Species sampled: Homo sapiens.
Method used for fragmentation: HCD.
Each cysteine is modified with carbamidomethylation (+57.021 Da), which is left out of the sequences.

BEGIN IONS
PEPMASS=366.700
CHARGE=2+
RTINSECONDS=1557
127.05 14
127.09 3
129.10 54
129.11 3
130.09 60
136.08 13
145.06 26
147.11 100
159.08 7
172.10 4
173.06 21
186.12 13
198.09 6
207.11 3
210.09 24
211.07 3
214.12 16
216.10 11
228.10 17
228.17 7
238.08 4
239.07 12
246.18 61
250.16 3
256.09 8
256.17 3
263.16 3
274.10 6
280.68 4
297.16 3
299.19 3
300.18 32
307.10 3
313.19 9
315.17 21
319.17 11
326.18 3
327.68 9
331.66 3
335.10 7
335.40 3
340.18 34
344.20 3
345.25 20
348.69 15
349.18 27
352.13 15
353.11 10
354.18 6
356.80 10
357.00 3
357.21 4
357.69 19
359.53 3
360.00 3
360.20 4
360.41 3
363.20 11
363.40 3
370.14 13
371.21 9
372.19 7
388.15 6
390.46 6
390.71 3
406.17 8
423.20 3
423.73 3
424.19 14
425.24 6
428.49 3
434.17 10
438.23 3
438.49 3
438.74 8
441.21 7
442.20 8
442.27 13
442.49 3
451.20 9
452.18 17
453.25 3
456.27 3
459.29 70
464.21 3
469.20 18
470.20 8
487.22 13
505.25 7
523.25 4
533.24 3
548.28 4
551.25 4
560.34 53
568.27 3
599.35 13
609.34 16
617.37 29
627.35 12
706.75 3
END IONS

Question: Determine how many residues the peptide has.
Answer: Peptide length = 7 residues.

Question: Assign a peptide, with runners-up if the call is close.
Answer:
1. DGTNVVK: 99%

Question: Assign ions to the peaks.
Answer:
129.10  y1-H2O
130.09  y1-NH3
145.06  a2
147.11  y1
159.08  internal-GT
173.06  b2
186.12  internal-NV-CO
198.09  internal-TN-H2O
214.12  internal-NV
216.10  internal-TN
228.17  y2-H2O
246.18  y2
256.09  b3-H2O
274.10  b3
280.68  y5^2
297.16  internal-TNV-H2O
300.18  y6-H2O^2
313.19  internal-NVV
315.17  internal-TNV
345.25  y3
357.69  precursor-H2O^2
370.14  b4-H2O
372.19  internal-GTNV
388.15  b4
442.27  y4-NH3
459.29  y4
469.20  b5-H2O
487.22  b5
560.34  y5
568.27  b6-H2O
599.35  y6-H2O
617.37  y6

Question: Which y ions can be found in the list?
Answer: y1, y2, y3, y4, y5 and y6.

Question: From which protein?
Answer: Rab-like protein 2A (RABL2A, Q9UBK7), residues 162 to 168 (not unique: other genes encoding it, 1).